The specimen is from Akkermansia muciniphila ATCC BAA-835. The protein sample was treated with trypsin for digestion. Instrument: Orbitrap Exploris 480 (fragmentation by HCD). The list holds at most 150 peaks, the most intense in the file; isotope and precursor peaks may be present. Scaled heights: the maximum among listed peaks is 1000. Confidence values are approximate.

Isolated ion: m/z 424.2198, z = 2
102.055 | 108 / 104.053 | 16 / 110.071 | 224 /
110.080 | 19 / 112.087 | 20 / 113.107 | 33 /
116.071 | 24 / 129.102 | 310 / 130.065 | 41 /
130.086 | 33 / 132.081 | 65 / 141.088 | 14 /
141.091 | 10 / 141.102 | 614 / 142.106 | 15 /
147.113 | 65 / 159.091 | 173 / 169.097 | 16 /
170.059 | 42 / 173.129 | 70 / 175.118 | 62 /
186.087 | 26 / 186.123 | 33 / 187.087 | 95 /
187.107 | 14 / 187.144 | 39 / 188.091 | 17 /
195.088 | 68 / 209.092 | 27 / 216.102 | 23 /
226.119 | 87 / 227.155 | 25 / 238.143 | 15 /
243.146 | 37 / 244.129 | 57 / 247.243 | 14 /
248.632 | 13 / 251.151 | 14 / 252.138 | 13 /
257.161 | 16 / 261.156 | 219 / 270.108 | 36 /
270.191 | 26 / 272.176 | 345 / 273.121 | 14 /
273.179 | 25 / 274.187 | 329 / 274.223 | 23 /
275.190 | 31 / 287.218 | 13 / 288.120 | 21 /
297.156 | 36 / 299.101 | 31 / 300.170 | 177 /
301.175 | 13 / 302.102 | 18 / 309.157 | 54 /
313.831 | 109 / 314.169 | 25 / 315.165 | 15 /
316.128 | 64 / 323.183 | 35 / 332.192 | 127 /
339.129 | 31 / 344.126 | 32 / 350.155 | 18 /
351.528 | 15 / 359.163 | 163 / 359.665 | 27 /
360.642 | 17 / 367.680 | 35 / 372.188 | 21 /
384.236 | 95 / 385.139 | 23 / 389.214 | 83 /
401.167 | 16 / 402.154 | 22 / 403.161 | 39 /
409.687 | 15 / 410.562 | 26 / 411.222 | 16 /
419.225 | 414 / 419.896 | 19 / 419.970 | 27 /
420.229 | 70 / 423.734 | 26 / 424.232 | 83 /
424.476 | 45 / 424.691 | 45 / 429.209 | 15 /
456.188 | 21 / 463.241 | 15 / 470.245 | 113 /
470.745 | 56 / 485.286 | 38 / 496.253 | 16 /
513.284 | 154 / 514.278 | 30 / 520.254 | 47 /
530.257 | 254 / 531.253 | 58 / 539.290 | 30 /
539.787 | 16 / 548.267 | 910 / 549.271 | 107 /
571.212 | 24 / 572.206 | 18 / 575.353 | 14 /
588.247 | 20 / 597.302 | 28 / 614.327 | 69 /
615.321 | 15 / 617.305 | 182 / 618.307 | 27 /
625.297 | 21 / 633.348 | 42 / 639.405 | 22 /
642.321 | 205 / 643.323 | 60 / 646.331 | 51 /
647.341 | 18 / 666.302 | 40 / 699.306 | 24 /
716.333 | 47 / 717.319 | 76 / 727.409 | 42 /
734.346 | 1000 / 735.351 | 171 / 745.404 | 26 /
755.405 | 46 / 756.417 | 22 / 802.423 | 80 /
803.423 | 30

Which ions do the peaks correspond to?
147.113  y1
261.156  y2
332.192  y3
419.225  y4
548.267  y5
734.346  y6
367.680  y6(2+)
300.170  b2
429.209  b3
129.102  y1-H2O
130.086  y1-NH3
243.146  y2-H2O
244.129  y2-NH3
315.165  y3-NH3
530.257  y5-H2O
716.333  y6-H2O
717.319  y6-NH3
359.163  y6-NH3(2+)
272.176  a2
186.087  int AN
270.108  int ESA-H2O
273.121  int SAN
288.120  int ESA
316.128  int WE
403.161  int WES
102.055  immonium E
159.091  immonium W
273.179  a2 13C
301.175  b2 13C
359.665  y6-NH3(2+) 13C
420.229  y4 13C
549.271  y5 13C
735.351  y6 13C

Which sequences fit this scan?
{"IWESANK": "99%"}
Apparently also in the isolation window: RLNEEIHGKPMDVR (4+, m/z 424.23): y1 175.118, b2 270.191, y2 274.187, b3 384.236, y3 389.214, y4 520.254, y5 617.305, b5 642.321, y6 745.404, b6 755.405, y7 802.423